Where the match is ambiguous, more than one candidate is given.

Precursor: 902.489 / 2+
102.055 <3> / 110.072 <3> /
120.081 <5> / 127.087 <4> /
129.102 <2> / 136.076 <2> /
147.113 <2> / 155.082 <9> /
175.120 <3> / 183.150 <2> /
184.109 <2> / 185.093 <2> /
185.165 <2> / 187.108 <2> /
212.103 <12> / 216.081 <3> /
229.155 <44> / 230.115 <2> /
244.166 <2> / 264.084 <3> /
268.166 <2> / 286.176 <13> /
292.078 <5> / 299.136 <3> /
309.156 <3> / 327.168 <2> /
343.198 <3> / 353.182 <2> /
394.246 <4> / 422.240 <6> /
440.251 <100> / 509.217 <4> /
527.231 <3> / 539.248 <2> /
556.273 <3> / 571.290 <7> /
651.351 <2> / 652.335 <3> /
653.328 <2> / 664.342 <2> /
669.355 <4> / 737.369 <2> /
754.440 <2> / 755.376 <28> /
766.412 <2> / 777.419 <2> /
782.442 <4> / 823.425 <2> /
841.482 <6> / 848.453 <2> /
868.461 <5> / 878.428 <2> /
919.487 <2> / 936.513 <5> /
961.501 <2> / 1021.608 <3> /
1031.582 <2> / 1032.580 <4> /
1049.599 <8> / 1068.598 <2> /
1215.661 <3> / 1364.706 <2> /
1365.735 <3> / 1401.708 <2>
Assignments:
229.16,y2+
286.18,y3+
343.20,y4+
440.25,y5+
571.29,y6+
755.38,y8+
868.46,y9+
155.08,b2+
268.17,b3+
653.33,b7+
823.43,b9+
936.51,b10+
1049.60,b11+
737.37,y8-H2O+
919.49,b10-NH3+
1031.58,b11-H2O+
1032.58,b11-NH3+
127.09,a2+
1021.61,a11+
184.11,int. PN-CO
185.09,int. PS
212.10,int. PN
299.14,int. PNS
309.16,int. PGGP
422.24,int. PLPN
527.23,int. PSMPGG
556.27,int. PNSSGL
Peptide: GPLPNSSGLLLPSMPGGPL (prob. 99%)
Modifications: none | Theoretical neutral mass: 1802.9601 Da | Cleavages seen: 11 of 18 | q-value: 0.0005 | Observed mass: 1802.963 Da | Termini: one end was not made by the enzyme | Stretches of unproven order: G1-P2, P4-S7, G8-L9, P12-S13, P18-L19

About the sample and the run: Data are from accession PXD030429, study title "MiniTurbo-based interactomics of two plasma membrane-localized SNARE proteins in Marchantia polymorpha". The specimen is from Marchantia polymorpha. Enzyme used for proteolysis: trypsin. Mass spectrometer: Q Exactive. Fragmentation method: HCD.